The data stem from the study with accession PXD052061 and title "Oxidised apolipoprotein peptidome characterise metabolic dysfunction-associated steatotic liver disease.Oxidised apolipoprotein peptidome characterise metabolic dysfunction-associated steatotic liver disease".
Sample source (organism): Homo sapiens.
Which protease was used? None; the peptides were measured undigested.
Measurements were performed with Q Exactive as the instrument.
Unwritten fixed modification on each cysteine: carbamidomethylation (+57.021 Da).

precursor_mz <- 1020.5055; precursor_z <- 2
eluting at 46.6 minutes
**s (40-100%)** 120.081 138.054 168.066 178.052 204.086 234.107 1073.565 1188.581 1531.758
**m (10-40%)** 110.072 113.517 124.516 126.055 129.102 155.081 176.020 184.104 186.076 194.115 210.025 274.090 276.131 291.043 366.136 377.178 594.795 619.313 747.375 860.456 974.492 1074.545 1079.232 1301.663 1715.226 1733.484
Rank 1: SLRFDGALNVDLTEFQTN [99%]
Formula: C89H138N24O31 | Backbone bonds with an ion: 9 of 17 | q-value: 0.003
Marked peaks:
ion	m/z
immonium F	120.08
y2	234.11
int FQT	377.18
b11^2+	594.80
b5	619.31
b7	747.38
b8	860.46
b9	974.49
b10	1073.57
b11	1188.58
b12	1301.66
b14	1531.76